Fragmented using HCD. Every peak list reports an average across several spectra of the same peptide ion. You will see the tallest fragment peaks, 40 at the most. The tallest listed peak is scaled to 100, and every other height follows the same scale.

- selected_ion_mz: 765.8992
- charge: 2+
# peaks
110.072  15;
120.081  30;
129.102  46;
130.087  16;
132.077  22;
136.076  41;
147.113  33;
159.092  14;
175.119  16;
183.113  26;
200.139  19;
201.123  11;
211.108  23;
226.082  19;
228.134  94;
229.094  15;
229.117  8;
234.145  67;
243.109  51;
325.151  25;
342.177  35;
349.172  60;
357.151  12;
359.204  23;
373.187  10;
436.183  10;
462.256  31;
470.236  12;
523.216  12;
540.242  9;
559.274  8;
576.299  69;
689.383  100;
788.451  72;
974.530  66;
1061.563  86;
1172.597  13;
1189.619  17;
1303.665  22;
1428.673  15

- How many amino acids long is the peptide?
  A total of 13 residues.

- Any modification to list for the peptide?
  None to report.

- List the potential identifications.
  LNNQSWVLNIDSK
Confidence in the match: 99%

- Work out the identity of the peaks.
  129.10,y1-18
130.09,y1-17
147.11,y1
159.09,Imm-W
200.14,a2
201.12,internal ID-28
211.11,b2-17
228.13,b2
229.09,internal NN
229.12,internal ID
234.15,y2
243.11,internal NQ
325.15,b3-17
342.18,b3
349.17,y3
357.15,internal NNQ
373.19,internal SWV
462.26,y4
470.24,b4
540.24,b5-17
559.27,y5-17
576.30,y5
689.38,y6
788.45,y7
974.53,y8
1061.56,y9
1172.60,y10-17
1189.62,y10
1303.67,y11

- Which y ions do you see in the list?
  y1, y2, y3, y4, y5, y6, y7, y8, y9, y10 and y11.